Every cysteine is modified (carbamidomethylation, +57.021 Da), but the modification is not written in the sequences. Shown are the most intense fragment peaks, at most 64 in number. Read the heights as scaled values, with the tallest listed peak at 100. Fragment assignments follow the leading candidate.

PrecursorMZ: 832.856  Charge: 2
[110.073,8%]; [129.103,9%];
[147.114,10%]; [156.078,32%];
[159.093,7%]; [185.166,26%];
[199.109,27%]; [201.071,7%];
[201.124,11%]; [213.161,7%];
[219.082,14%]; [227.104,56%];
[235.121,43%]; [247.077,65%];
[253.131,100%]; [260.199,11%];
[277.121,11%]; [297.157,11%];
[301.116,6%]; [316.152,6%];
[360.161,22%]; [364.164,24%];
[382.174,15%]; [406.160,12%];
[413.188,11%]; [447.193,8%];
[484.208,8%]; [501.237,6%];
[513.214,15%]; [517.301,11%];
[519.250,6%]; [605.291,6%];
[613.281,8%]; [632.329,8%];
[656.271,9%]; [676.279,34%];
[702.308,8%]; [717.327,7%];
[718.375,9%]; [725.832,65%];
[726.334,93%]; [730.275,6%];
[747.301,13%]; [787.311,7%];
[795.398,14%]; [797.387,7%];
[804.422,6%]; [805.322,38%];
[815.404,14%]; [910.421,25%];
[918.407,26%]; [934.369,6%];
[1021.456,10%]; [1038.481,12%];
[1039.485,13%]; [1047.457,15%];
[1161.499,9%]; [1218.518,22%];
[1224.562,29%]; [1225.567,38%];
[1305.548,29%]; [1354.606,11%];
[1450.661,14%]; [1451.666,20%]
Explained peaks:
y1 +H: 156.078
y2 +P: 253.131
y3 +E: 382.174
y4 +M: 513.214
y5 +Y: 676.279
y6 +E: 805.322
y7 +I: 918.407
y8 +E: 1047.457
y9 +N: 1161.499
y10 +G: 1218.518
y11 +S: 1305.548
b2 +MD: 247.077
b3 +L: 360.161
b4 +S: 447.193
b7 +GNE: 747.301
y2-18: 235.121
y3-18: 364.164
y6-18: 787.311
b7-17: 730.275
a2: 219.082
internal EP-28: 199.109
internal LS: 201.124
internal EP: 227.104
internal GNE: 301.116
internal DLS: 316.152
immonium H: 110.073
Match: MDLSGNEIEYMEPH
Estimated confidence: high
Modified residues: none; Calculated monoisotopic mass: 1663.6858 Da; Explained intensity: 53%; Backbone bonds with an ion: 12 of 13; Species: Homo sapiens; Stretches of unproven order: M1-D2

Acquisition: Material from Homo sapiens was analysed. Fragmentation: HCD.